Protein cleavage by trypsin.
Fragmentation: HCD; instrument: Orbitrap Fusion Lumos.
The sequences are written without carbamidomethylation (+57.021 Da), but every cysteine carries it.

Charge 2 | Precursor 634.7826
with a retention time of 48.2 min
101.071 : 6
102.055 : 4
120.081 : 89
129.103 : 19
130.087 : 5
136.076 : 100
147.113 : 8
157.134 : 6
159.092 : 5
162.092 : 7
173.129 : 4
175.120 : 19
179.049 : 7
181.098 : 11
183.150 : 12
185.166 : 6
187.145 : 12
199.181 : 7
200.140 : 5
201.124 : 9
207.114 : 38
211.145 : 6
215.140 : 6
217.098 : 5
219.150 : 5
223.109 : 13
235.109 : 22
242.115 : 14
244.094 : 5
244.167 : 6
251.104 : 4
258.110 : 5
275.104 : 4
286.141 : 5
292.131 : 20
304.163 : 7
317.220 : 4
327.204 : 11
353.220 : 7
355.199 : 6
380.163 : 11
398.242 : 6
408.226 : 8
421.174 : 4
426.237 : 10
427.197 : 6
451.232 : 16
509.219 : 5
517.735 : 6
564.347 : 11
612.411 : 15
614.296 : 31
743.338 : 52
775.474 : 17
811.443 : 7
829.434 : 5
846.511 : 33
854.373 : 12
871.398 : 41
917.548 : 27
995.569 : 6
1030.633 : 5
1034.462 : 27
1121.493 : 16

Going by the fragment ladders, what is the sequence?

The precursor, m/z 634.7826 with charge state 2+, has neutral mass 1267.551 Da.

y series read C-terminus first; origin at water plus a proton (19.018):
y1 175.120: +156.102 = R
y2 304.163: +129.043 = E
y3 451.232: +147.069 = F
y4 614.296: +163.064 = Y
y5 743.338: +129.042 = E
y6 871.398: +128.060 = Q
y7 1034.462: +163.064 = Y
y8 1121.493: +87.031 = S
MH+ minus the last y ion: 147.06 = F

The peptide matched here is FSYQEYFER; its mass is calculated as 1267.551 Da.

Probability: 0.99
Peak labels: 175.120 (y1), 304.163 (y2), 451.232 (y3), 614.296 (y4), 743.338 (y5), 871.398 (y6), 1034.462 (y7), 517.735 (y7^2+), 1121.493 (y8), 235.109 (b2), 854.373 (y6-NH3), 427.197 (y6-H2O^2+), 509.219 (y7-NH3^2+), 217.098 (b2-H2O), 380.163 (b3-H2O), 207.114 (a2), 223.109 (SY-CO internal), 251.104 (SY internal), 258.110 (QE internal), 292.131 (YQ internal), 421.174 (YQE internal), 101.071 (imm Q), 102.055 (imm E), 120.081 (imm F), 136.076 (imm Y)